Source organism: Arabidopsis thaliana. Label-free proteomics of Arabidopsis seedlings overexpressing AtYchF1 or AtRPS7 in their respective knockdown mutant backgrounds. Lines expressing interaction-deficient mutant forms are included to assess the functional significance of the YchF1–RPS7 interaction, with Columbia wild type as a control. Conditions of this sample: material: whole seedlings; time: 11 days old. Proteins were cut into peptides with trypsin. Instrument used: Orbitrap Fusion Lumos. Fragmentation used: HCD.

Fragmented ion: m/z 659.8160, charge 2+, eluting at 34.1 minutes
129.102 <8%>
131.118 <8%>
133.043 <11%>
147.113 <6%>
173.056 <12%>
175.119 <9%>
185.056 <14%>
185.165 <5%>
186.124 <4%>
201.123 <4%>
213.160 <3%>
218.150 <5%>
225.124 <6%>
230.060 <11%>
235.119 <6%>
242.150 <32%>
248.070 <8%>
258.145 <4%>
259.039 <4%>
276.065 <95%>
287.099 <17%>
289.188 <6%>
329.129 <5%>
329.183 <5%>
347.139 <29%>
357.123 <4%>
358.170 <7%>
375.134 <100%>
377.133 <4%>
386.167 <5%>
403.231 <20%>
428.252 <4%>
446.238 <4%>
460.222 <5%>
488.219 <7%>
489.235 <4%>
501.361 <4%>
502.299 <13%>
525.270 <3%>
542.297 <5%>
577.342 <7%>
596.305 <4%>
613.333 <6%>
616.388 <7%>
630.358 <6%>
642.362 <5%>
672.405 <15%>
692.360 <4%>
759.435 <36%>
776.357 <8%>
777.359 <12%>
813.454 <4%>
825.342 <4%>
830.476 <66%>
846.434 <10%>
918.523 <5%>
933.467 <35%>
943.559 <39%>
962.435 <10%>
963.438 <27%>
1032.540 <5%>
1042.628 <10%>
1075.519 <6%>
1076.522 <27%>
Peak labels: 173.056 -> b1, 175.119 -> y1, 287.099 -> b2, 358.170 -> a3, 386.167 -> b3, 446.238 -> y4, 542.297 -> y5-NH3, 613.333 -> y6-NH3, 630.358 -> y6, 846.434 -> y8, 933.467 -> y9, 1032.540 -> y10
Putative IDs: {"(+43.01)-ENVSSEALEAAR": "40%", "something else": "60%"}
Precursor neutral mass: 1317.617 Da